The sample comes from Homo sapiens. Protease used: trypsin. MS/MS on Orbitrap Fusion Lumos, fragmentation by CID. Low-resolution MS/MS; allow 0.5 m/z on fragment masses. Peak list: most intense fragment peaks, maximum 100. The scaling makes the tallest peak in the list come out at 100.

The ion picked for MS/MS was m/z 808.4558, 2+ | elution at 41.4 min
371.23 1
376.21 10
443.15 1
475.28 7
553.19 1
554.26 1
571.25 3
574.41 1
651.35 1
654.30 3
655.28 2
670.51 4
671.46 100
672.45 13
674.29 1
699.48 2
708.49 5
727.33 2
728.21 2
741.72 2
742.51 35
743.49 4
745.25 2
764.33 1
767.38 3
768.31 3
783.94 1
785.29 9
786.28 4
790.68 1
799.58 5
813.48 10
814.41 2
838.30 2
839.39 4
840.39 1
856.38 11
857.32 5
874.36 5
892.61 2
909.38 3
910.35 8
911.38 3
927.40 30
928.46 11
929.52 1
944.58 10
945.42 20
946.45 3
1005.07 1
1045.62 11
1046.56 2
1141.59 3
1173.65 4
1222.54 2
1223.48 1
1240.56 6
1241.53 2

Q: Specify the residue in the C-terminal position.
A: Lysine, K.

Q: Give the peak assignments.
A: 671.46 is y4; 742.51 is y5; 927.40 is b9-H2O; 945.42 is b9; 672.45 is y4 isotope; 1045.62 is y8; 856.38 is b8-H2O; 928.46 is b9-H2O isotope; 376.21 is y1; 944.58 is y7; 813.48 is y6; 785.29 is b7-H2O; 475.28 is y2; 1240.56 is b12; 799.58 is precursor-H2O^2; 874.36 is b8; 708.49 is y11^2; 1173.65 is y9; 743.49 is y5 isotope; 571.25 is b5; 946.45 is b9 isotope; 1141.59 is b11; 654.30 is b6-H2O; 1222.54 is b12-H2O; 814.41 is y6 isotope; 1241.53 is b12 isotope; 1046.56 is y8 isotope; 1223.48 is b12-H2O isotope; 574.41 is y3

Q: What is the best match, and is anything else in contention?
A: TVNQQTMAAPVVK[+229.1629]
Confidence: 99%

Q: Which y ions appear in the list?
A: y1, y2, y3, y4, y5, y6, y7, y8, y9 and y11.

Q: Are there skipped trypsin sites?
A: None present.

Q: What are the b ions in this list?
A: b5, b8, b9, b11 and b12.